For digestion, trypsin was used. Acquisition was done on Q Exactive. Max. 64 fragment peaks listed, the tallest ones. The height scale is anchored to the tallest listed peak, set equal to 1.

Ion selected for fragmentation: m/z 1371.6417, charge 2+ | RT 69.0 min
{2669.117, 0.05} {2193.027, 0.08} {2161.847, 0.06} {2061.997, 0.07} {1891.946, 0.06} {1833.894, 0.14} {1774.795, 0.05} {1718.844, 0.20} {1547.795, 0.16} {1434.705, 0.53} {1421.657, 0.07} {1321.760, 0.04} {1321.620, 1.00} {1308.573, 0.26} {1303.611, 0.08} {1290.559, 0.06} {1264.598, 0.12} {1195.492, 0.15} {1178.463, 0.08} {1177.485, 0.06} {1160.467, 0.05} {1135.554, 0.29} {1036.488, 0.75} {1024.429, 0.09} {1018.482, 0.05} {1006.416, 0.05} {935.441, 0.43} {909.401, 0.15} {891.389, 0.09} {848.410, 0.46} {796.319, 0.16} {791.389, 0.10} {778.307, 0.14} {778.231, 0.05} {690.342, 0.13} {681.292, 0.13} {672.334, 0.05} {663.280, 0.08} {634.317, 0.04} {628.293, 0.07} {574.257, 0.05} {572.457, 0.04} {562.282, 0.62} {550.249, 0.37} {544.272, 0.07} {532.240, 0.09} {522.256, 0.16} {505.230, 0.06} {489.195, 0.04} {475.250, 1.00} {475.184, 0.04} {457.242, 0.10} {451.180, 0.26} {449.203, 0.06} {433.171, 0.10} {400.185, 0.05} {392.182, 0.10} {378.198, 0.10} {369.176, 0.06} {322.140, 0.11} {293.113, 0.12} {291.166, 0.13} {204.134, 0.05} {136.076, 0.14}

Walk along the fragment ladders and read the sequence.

The neutral mass of the precursor (m/z 1371.6417, 2+) is 2741.269 Da.

For the y series, read from the C-terminus and start from water plus a proton (19.018):
y2 204.134: +185.116 = a gap that fits G + K (order open)
y3 291.166: +87.032 = S
y4 378.198: +87.032 = S
y5 475.250: +97.052 = P
y6 562.282: +87.032 = S
y7 690.342: +128.060 = Q
y8 791.389: +101.047 = T
y9 848.410: +57.021 = G
y10 935.441: +87.031 = S
y11 1036.488: +101.047 = T
y12 1135.554: +99.066 = V
y13 1264.598: +129.044 = E
y14 1321.620: +57.022 = G
y15 1434.705: +113.085 = L/I
y16 1547.795: +113.090 = L/I
y18 1718.844: +171.049 = a gap that fits G + N (order open)
y? 2061.997: +343.153 = a gap (residues unknown)
y? 2193.027: +131.030 = M
What remains between the final y ion and the whole peptide (MH+)? 549.25 = a gap (residues unknown)

b-ion ladder, read starting at the N-terminus, from a single proton (1.007):
b? 322.140: +321.133 = a gap (residues unknown)
b? 451.180: +129.040 = E
b? 550.249: +99.069 = V
b? 681.292: +131.043 = M
b? 796.319: +115.027 = D
b? 909.401: +113.082 = L/I
b? 1024.429: +115.028 = D
b? 1195.492: +171.063 = a gap that fits G + N (order open)
b? 1308.573: +113.081 = L/I
b? 1421.657: +113.084 = L/I

Result: [gap 321.133]EVMDLD[gap 171.063]LLGEVTSGTQSPSS[gap 185.116], incomplete where a mass is shown. Read L as L or I.

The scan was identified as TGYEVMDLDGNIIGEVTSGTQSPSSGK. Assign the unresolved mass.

321.133 = TGY (calculated 321.132)
171.063 = GN (calculated 171.064)
185.116 = GK (calculated 185.116)
Total: 2741.270 Da calculated, 2741.269 Da from the precursor.

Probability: 99%
Marked peaks: {"136.076": "imm. Y", "204.134": "y_2", "291.166": "y_3", "293.113": "int YE", "322.140": "b_3", "378.198": "y_4", "392.182": "int YEV", "400.185": "int LDGN", "433.171": "b_4-H2O", "449.203": "int GYEV", "451.180": "b_4", "457.242": "y_5-H2O", "475.184": "int EVMD", "475.250": "y_5", "522.256": "a_5", "532.240": "b_5-H2O", "544.272": "y_6-H2O", "550.249": "b_5", "562.282": "y_6", "663.280": "b_6-H2O", "672.334": "y_7-H2O", "681.292": "b_6", "690.342": "y_7", "778.307": "b_7-H2O", "791.389": "y_8", "796.319": "b_7", "848.410": "y_9", "891.389": "b_8-H2O", "909.401": "b_8", "935.441": "y_10", "1006.416": "b_9-H2O", "1018.482": "y_11-H2O", "1024.429": "b_9", "1036.488": "y_11", "1135.554": "y_12", "1177.485": "b_11-H2O", "1178.463": "b_11-NH3", "1195.492": "b_11", "1264.598": "y_13", "1290.559": "b_12-H2O", "1303.611": "y_14-H2O", "1308.573": "b_12", "1321.620": "y_14", "1421.657": "b_13", "1434.705": "y_15", "1547.795": "y_16", "1718.844": "y_18", "1833.894": "y_19", "2061.997": "y_21", "2193.027": "y_22"}